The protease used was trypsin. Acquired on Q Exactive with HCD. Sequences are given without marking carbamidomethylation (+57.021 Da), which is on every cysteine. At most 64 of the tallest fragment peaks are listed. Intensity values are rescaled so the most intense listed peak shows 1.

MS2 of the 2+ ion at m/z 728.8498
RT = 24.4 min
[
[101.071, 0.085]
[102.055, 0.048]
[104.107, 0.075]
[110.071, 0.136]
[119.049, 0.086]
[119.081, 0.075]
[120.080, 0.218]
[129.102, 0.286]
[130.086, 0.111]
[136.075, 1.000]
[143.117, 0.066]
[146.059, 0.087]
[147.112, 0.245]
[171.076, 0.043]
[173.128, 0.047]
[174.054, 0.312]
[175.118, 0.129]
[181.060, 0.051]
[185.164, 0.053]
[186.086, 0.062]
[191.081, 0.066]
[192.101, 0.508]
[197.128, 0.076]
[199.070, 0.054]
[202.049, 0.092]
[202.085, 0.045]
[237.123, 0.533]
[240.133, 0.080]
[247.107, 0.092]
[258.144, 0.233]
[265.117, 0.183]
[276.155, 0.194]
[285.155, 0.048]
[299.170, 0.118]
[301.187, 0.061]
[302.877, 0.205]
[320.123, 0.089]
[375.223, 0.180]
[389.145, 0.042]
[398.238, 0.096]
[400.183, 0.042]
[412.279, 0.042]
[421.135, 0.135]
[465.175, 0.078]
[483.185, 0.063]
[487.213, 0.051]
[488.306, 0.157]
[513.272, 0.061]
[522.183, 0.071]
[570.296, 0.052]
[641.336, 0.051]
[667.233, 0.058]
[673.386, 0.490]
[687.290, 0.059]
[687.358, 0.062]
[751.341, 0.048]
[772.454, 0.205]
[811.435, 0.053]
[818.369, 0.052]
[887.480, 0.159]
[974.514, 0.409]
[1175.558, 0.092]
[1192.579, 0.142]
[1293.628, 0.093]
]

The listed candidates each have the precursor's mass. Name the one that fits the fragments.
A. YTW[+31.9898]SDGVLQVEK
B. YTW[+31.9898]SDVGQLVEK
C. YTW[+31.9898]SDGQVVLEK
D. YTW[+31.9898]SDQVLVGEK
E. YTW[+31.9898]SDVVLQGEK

Chosen: B (YTW[+31.9898]SDVGQLVEK).

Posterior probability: 90%
Fragment matches: Q immonium = 101.071; E immonium = 102.055; y1-H2O = 129.102; y1-NH3 = 130.086; Y immonium = 136.075; y1 = 147.112; int(GQ) = 186.086; a2 = 237.123; b2-H2O = 247.107; y2-H2O = 258.144; b2 = 265.117; y2 = 276.155; int(VGQ) = 285.155; int(GQL) = 299.170; int(TW[+31.9898]) = 320.123; y3 = 375.223; int(VGQL) = 398.238; int(DVGQ) = 400.183; int(W[+31.9898]SD) = 421.135; b3-H2O = 465.175; b3 = 483.185; y4 = 488.306; int(TW[+31.9898]SD) = 522.183; b5-H2O = 667.233; y6 = 673.386; y7 = 772.454; y8 = 887.480; y9 = 974.514; y10-NH3 = 1175.558; y10 = 1192.579; y11 = 1293.628